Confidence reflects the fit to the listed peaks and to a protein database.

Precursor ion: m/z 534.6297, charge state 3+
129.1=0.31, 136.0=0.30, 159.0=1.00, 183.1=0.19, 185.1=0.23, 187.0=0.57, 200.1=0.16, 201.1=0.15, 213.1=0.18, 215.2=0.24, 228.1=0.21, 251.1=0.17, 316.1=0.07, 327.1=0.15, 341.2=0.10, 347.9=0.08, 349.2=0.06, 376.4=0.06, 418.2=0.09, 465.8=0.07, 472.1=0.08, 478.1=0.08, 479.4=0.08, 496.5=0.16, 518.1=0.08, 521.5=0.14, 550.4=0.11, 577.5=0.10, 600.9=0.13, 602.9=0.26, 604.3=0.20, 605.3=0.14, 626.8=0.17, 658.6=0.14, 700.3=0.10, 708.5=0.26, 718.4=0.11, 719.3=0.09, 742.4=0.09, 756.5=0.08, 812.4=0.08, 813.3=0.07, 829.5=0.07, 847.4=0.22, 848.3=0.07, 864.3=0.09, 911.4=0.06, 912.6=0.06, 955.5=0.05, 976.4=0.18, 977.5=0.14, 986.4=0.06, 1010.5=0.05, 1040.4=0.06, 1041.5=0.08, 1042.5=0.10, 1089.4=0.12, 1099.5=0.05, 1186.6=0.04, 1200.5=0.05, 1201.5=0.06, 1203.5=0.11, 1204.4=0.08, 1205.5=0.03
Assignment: SVVLNLEESLNKEK (prob. 99%)
PTMs: none | Formula: C69H120N18O25 | Precursor error: +0.0 ppm | Explained intensity: 39% | Bond coverage: 9 of 13 | Order not fixed by the main ion series: S1-V2, N11-K14
Peaks accounted for:
129.1=0.31 (y1-18), 136.0=0.30 (unassigned), 159.0=1.00 (a2), 183.1=0.19 (unassigned), 185.1=0.23 (unassigned), 187.0=0.57 (b2), 200.1=0.16 (unassigned), 201.1=0.15 (unassigned), 213.1=0.18 (unassigned), 215.2=0.24 (unassigned), 228.1=0.21 (unassigned), 251.1=0.17 (unassigned), 316.1=0.07 (y5^2), 327.1=0.15 (unassigned), 341.2=0.10 (unassigned), 347.9=0.08 (unassigned), 349.2=0.06 (unassigned), 376.4=0.06 (unassigned), 418.2=0.09 (unassigned), 465.8=0.07 (unassigned), 472.1=0.08 (unassigned), 478.1=0.08 (unassigned), 479.4=0.08 (unassigned), 496.5=0.16 (unassigned), 518.1=0.08 (y4), 521.5=0.14 (unassigned), 550.4=0.11 (unassigned), 577.5=0.10 (unassigned), 600.9=0.13 (unassigned), 602.9=0.26 (unassigned), 604.3=0.20 (unassigned), 605.3=0.14 (unassigned), 626.8=0.17 (unassigned), 658.6=0.14 (y11^2), 700.3=0.10 (unassigned), 708.5=0.26 (y12^2), 718.4=0.11 (y6), 719.3=0.09 (unassigned), 742.4=0.09 (unassigned), 756.5=0.08 (unassigned), 812.4=0.08 (unassigned), 813.3=0.07 (unassigned), 829.5=0.07 (unassigned), 847.4=0.22 (y7), 848.3=0.07 (y7 iso1), 864.3=0.09 (unassigned), 911.4=0.06 (unassigned), 912.6=0.06 (unassigned), 955.5=0.05 (unassigned), 976.4=0.18 (y8), 977.5=0.14 (y8 iso1), 986.4=0.06 (unassigned), 1010.5=0.05 (unassigned), 1040.4=0.06 (unassigned), 1041.5=0.08 (unassigned), 1042.5=0.10 (unassigned), 1089.4=0.12 (y9), 1099.5=0.05 (unassigned), 1186.6=0.04 (y10-17), 1200.5=0.05 (unassigned), 1201.5=0.06 (unassigned), 1203.5=0.11 (y10), 1204.4=0.08 (y10 iso1), 1205.5=0.03 (unassigned)

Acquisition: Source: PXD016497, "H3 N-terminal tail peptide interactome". The sample material stems from Xenopus laevis. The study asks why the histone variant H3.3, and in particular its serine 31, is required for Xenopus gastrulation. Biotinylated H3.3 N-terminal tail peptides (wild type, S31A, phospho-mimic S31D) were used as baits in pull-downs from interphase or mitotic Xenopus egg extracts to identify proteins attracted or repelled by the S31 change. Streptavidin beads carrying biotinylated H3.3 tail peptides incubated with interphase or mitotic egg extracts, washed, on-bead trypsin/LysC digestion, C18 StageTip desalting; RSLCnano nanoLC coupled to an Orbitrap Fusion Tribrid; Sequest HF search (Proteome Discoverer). Sample conditions: material: egg extract; extract: biotinylated H3.3 N-terminal tail peptide pull-down, streptavidin beads. Protease used: trypsin. MS/MS fragmentation: HCD. Expect fragment mass errors of up to 0.5 m/z.